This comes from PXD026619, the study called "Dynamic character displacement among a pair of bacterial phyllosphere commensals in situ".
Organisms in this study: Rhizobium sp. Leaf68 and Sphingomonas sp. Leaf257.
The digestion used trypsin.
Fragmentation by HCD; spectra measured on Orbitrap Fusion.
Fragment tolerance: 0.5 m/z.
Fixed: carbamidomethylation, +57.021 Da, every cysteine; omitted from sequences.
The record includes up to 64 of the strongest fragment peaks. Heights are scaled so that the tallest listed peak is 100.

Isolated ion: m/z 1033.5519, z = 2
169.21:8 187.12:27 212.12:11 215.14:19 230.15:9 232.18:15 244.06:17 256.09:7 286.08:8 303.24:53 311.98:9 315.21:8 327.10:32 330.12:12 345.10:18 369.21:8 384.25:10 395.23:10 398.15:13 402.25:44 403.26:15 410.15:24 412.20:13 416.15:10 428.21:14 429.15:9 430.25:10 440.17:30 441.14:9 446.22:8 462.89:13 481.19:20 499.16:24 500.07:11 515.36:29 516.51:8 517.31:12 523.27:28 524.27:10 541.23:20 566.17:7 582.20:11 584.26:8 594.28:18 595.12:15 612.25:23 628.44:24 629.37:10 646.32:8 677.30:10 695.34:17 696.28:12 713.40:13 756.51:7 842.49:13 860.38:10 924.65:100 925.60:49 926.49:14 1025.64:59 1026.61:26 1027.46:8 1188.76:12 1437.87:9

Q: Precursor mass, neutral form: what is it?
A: It is 2065.089 Da, since (m/z − 1.00728) × 2 gives that value.

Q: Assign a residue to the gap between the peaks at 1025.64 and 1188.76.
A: The gap is 163.12, which matches tyrosine (Y), residue mass 163.06.

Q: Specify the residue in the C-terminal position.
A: R = arginine.

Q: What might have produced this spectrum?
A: TIDGATATFYTPAQIIVAGR
ID confidence: confident

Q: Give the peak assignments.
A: 187.12 -> a_2; 215.14 -> b_2; 232.18 -> y_2; 286.08 -> y_3-NH3; 303.24 -> y_3; 330.12 -> b_3; 369.21 -> b_4-H2O; 384.25 -> y_4-H2O; 402.25 -> y_4; 403.26 -> y_4 M+1; 430.25 -> a_5; 440.17 -> b_5-H2O; 441.14 -> b_5-H2O M+1; 515.36 -> y_5; 516.51 -> y_5 M+1; 541.23 -> b_6-H2O; 612.25 -> b_7-H2O; 628.44 -> y_6; 629.37 -> y_6 M+1; 713.40 -> b_8-H2O; 756.51 -> y_7; 860.38 -> b_9-H2O; 924.65 -> y_9; 925.60 -> y_9 M+1; 1025.64 -> y_10; 1026.61 -> y_10 M+1; 1188.76 -> y_11

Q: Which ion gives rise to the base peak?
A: Peak at m/z 924.65, assigned y_9: the last 9 residues (PAQIIVAGR), charge 1+.

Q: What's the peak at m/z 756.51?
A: The ion observed at m/z 756.51 is y_7. It represents the last 7 residues (QIIVAGR), charge 1+.

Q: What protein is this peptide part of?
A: Outer membrane protein transport protein (N4G62_05460, A0ABU5LNF4, Sphingomonas sanguinis), residues 266 to 285 (other genes whose proteins hold it: 3).